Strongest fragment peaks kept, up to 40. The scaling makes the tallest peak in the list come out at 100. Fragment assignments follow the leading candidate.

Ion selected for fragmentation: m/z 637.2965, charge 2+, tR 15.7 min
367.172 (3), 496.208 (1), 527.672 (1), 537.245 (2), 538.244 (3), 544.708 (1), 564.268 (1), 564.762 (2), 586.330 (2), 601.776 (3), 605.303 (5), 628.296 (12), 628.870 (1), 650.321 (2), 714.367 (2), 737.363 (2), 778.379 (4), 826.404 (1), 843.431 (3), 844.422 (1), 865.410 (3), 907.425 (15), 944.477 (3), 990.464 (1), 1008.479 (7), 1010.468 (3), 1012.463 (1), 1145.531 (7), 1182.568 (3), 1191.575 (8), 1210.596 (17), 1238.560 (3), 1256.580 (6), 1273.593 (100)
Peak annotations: 1273.593 (prec); 907.425 (y(7)); 628.296 (prec-H2O++); 1145.531 (y(9)); 1008.479 (y(8)); 605.303 (prec-CH4SO++); 778.379 (y(6)); 944.477 (y(8)-CH4SO); 843.431 (y(7)-CH4SO); 865.410 (b(8)); 601.776 (y(10)++); 367.172 (b(4)); 650.321 (y(5)); 586.330 (y(5)-CH4SO); 537.245 (y(4)); 564.762 (y(9)-NH3++); 737.363 (b(7)); 496.208 (b(5)); 1012.463 (b(9)); 564.268 (y(9)-H2O++); 990.464 (y(8)-H2O)
Proposed peptides:
1. AGHTEQLQM(ox)SR (0.99)
Modifications: oxidation on M9
Precursor error: -7.6 ppm
Intensity explained: 78%
Backbone bonds with an ion: 9 of 10
Protein: Keratin, type I cytoskeletal 19 (KRT19, P08727)
Observed mass: 1272.578 Da
Order taken from the database: S10-R11

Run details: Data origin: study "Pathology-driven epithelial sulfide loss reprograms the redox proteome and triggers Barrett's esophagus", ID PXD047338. Source organism: Homo sapiens. Sample conditions: material: esophageal biopsy. Enzyme: trypsin. Instrument for these spectra: timsTOF Pro 2.